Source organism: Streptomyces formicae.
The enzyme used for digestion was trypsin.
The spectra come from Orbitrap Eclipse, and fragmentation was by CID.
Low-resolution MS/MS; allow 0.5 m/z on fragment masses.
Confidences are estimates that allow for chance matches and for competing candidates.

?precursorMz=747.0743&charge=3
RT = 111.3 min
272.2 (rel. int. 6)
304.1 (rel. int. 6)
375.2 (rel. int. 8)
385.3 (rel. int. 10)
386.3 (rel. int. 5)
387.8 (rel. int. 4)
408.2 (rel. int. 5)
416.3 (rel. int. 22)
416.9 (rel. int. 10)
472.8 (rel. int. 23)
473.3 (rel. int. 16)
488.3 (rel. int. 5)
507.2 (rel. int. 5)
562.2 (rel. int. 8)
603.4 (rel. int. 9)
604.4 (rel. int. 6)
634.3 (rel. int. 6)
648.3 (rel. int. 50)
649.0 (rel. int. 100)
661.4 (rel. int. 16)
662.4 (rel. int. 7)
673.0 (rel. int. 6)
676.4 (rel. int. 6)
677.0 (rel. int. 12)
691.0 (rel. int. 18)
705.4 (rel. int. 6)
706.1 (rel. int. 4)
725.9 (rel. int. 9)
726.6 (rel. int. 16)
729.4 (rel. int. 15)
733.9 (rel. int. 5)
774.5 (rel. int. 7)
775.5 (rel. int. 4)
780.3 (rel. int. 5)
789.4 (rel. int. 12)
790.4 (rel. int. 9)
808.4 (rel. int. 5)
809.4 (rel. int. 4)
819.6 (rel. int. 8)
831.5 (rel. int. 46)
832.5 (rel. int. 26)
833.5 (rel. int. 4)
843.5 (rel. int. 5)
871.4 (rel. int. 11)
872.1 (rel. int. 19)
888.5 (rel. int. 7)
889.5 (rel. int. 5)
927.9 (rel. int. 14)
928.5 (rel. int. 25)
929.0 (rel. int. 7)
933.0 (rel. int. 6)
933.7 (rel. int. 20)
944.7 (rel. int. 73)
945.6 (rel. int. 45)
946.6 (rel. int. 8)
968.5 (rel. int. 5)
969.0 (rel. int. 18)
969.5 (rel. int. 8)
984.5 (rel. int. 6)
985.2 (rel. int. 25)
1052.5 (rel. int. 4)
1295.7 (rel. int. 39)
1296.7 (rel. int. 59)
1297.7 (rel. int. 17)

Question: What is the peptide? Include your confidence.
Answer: [+304.2071]-AADVIGIPFYVWDLAER
Probability correct: 99%
Runners-up: nothing close

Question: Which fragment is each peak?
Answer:
b7	944.7
y10++	648.3
b6	831.5
b7 isotope	945.6
y10	1295.7
b6 isotope	832.5
b7++	472.8
b6++	416.3
b15++	969.0
b4	661.4
y6	789.4
y7-NH3	871.4
y5	603.4
b11++	725.9
y3	375.2
b5	774.5
b4 isotope	662.4
y7	888.5
y2	304.1
b10++	676.4
y4	488.3
b5 isotope	775.5